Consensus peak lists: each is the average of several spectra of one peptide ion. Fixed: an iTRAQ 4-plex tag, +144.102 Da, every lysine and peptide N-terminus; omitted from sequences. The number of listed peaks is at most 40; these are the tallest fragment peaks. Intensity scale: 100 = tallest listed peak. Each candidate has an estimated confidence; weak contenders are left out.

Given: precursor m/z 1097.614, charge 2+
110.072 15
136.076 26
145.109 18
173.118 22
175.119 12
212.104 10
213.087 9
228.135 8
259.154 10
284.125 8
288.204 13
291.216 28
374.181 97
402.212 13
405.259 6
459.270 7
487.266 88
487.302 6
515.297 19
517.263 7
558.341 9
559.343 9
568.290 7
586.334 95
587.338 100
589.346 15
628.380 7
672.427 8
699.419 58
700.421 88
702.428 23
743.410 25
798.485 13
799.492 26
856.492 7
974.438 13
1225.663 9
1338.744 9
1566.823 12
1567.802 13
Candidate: EQLIDILATSALIHEDIR, 0.90
Elemental formula: C94[13C]3H164N25[15N]O31 | Theoretical neutral mass: 2193.2127 Da | Matched intensity: 16% | Bond coverage: 8 of 17
Peak annotations:
110.072 15 [imm H]
136.076 26 [unknown]
145.109 18 [whole tag]
173.118 22 [unknown]
175.119 12 [y1]
212.104 10 [unknown]
213.087 9 [unknown]
228.135 8 [unknown]
259.154 10 [unknown]
284.125 8 [unknown]
288.204 13 [y2]
291.216 28 [unknown]
374.181 97 [unknown]
402.212 13 [b2]
405.259 6 [unknown]
459.270 7 [unknown]
487.266 88 [unknown]
487.302 6 [a3]
515.297 19 [b3]
517.263 7 [unknown]
558.341 9 [unknown]
559.343 9 [unknown]
568.290 7 [unknown]
586.334 95 [unknown]
587.338 100 [unknown]
589.346 15 [unknown]
628.380 7 [b4]
672.427 8 [unknown]
699.419 58 [unknown]
700.421 88 [unknown]
702.428 23 [unknown]
743.410 25 [b5]
798.485 13 [unknown]
799.492 26 [unknown]
856.492 7 [b6]
974.438 13 [unknown]
1225.663 9 [y11]
1338.744 9 [y12]
1566.823 12 [unknown]
1567.802 13 [unknown]

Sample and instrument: Taxonomy: Plasmodium falciparum. Fragmented by HCD.